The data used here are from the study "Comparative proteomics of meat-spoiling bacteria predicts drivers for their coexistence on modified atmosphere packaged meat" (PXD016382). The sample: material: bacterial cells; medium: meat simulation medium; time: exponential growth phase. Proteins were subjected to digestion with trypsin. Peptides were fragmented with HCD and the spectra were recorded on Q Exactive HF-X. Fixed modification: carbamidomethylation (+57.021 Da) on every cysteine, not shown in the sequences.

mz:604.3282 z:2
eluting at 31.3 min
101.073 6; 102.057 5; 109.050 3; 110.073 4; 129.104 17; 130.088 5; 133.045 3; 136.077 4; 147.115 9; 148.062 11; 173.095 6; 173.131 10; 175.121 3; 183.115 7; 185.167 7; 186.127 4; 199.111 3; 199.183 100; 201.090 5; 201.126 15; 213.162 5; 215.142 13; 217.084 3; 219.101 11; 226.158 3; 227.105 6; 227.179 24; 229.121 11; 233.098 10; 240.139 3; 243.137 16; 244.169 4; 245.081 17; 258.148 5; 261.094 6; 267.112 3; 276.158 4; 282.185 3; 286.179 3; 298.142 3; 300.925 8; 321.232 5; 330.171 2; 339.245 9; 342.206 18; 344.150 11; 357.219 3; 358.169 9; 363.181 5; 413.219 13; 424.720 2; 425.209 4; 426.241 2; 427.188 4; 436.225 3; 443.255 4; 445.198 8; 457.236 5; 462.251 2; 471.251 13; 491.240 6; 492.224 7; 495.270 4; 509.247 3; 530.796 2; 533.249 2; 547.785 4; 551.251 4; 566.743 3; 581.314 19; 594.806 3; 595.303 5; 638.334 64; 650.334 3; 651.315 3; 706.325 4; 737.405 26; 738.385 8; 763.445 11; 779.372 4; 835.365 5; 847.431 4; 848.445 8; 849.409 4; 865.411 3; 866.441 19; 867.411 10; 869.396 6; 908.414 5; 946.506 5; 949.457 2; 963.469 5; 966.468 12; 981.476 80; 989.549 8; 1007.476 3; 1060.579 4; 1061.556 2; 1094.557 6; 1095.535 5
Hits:
- LIDEVGPAHEK (90%)
- LLDEVGPAHEK (10%)
Modified residues: none; Calculated monoisotopic mass: 1206.6245 Da; Error: +14.4 ppm; Backbone bonds with an ion: 9 of 10; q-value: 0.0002; Measured neutral mass: 1206.642 Da; Residues whose order the peaks leave open: P7-A8
Ion assignments, taking the likeliest candidate: 102.057: E immonium, 110.073: H immonium, 129.104: y1-H2O, 130.088: y1-NH3, 147.115: y1, 199.183: a2, 201.126: ID-CO internal, 217.084: DE-CO internal, 227.179: b2, 229.121: ID internal, 245.081: DE internal, 258.148: y2-H2O, 267.112: HE internal, 276.158: y2, 342.206: b3, 344.150: DEV internal, 363.181: GPAH internal, 413.219: y3, 424.720: y8-H2O 2+, 425.209: y8-NH3 2+, 443.255: a4, 457.236: IDEV internal, 471.251: b4, 491.240: y9 2+, 547.785: y10 2+, 581.314: y5, 638.334: y6, 737.405: y7, 848.445: y8-H2O, 866.441: y8, 963.469: y9-H2O, 981.476: y9, 1094.557: y10